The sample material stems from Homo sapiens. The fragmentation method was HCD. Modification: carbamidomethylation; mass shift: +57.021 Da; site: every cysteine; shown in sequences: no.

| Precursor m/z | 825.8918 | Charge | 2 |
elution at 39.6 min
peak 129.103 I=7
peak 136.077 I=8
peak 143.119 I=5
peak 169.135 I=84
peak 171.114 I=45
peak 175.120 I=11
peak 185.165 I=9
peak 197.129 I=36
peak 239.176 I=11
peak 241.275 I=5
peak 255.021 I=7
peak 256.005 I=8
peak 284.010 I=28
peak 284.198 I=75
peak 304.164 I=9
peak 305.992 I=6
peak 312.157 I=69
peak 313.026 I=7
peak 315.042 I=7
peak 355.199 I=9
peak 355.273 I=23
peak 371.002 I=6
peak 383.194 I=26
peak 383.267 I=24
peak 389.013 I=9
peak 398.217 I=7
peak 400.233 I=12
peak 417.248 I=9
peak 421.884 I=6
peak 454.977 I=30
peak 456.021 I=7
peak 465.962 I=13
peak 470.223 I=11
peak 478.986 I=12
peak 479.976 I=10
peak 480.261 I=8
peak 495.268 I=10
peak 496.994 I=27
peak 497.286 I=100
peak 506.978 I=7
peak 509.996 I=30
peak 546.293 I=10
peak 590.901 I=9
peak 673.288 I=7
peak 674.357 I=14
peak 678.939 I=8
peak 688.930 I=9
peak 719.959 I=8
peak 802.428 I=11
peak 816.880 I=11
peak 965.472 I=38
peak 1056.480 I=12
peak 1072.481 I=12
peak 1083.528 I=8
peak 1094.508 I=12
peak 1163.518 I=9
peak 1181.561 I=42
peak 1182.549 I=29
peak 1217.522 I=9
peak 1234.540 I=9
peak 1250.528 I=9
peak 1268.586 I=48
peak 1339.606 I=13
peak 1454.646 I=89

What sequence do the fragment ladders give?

The 2+ precursor at m/z 825.8918 corresponds to a neutral mass of 1649.769 Da.

y ladder from the C-terminus, baseline water + proton = 19.018:
y1 175.120: +156.102 = R
y2 304.164: +129.044 = E
y3 417.248: +113.084 = L/I
y4 546.293: +129.045 = E
y5 674.357: +128.064 = Q
y7 965.472: +291.115 = possibly Q + Y (order not shown)
y8 1094.508: +129.036 = E
y10 1268.586: +174.078 = a gap consistent with S + S
y11 1339.606: +71.020 = A
y12 1454.646: +115.040 = D
What remains between the final y ion and the whole peptide (MH+)? 196.13 = possibly P + V (order not shown)

Beginning at a proton (1.007), read the b ions from the N-terminus:
b2 197.129: +196.122 = possibly P + V (order not shown)
b3 312.157: +115.028 = D
b4 383.194: +71.037 = A
b5 470.223: +87.029 = S
b? 1234.540: +764.317 = a gap, not read here
End of the b ladder to MH+ - H2O: 398.23 = a gap, not read here

From b 470.223, y 1094.508 and the neutral mass: 87.05 = S

These steps get as far as <196.122>DASSE<291.115>QELER, leaving the gaps open. L = Leu or Ile.

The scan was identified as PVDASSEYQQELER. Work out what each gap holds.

PV weighs 196.121, for the gap of 196.122.
YQ weighs 291.122, for the gap of 291.115.
Calculated mass 1649.753 Da; observed 1649.769 Da.

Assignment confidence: confident, 99%
Peak labels:
- 175.120: y1 +R
- 304.164: y2 +E
- 417.248: y3 +L
- 546.293: y4 +E
- 674.357: y5 +Q
- 965.472: y7 +YQ
- 1094.508: y8 +E
- 1181.561: y9 +S
- 1268.586: y10 +S
- 1339.606: y11 +A
- 1454.646: y12 +D
- 197.129: b2 +PV
- 312.157: b3 +D
- 383.194: b4 +A
- 470.223: b5 +S
- 1234.540: b11
- 1217.522: b11-NH3
- 169.135: a2
- 355.199: a4
- 816.880: precursor-H2O^2
- 136.077: Y immonium